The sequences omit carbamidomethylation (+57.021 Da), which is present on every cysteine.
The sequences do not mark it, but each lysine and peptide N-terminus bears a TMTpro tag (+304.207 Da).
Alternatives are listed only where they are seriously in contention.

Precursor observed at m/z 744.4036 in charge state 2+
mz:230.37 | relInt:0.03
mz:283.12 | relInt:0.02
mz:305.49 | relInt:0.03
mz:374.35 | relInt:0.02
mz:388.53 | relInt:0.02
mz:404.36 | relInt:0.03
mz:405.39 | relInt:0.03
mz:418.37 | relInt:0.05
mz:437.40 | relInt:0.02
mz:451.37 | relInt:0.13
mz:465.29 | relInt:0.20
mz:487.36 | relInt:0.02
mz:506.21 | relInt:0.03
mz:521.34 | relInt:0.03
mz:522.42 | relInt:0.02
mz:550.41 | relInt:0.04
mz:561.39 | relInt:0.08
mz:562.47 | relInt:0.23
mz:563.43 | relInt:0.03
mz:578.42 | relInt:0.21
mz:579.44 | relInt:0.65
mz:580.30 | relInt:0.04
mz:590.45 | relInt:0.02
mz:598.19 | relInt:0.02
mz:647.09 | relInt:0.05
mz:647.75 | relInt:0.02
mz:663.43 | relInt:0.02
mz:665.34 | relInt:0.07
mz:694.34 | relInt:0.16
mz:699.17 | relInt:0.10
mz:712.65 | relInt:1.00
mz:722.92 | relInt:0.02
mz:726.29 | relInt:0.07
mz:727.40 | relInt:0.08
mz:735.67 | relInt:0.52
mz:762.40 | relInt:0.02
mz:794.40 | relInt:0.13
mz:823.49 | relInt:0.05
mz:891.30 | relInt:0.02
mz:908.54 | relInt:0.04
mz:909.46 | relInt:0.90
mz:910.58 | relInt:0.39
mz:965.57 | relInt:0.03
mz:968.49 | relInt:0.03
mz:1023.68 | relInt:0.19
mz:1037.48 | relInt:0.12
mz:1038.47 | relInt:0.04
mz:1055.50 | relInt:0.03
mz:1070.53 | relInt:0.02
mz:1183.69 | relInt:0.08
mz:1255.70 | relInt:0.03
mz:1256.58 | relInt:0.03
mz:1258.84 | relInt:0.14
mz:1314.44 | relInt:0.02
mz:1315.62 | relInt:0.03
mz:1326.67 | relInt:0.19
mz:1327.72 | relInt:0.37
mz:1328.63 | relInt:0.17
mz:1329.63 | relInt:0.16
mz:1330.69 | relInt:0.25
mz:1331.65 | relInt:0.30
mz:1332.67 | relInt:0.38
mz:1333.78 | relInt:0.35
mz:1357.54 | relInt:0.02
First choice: CISEDQK
Est. probability: 0.99
Mods: only the fixed ones
Chemical formula: C50[13C]14H108N12[15N]4O21S
Theoretical neutral mass: 1486.7947 Da
Precursor mass error: -1.4 ppm
Cleavages seen: 6 of 6
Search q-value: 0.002
Protein: Cell growth-regulating nucleolar protein (LYAR, Q9NX58)
Protein positions: 51-57
Protein's organism: Homo sapiens
Labelled peaks: 437.40: a1, 451.37: y1, 465.29: b1, 550.41: a2, 562.47: y2-NH3, 563.43: y2-NH3 M+1, 578.42: b2, 579.44: y2, 580.30: y2 M+1, 665.34: b3, 694.34: y3, 735.67: p-H2O(2+), 794.40: b4, 823.49: y4, 909.46: b5, 1023.68: y6, 1037.48: b6, 1038.47: b6 M+1

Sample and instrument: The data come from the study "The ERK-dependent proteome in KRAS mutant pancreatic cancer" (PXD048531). The sample analysed here came from Homo sapiens. Recorded for this sample: material: cultured cells; health: pancreatic ductal adenocarcinoma (KRAS mutant); extract: total peptides (global proteome); multiplexed conditions: SCH772984 1 uM vs vehicle (DMSO), 1 h and 24 h; fraction: 15. Digestion of the proteins employed trypsin. For these measurements the instrument was Orbitrap Fusion Lumos and fragmentation was done by CID. Expect fragment mass errors of up to 0.5 m/z.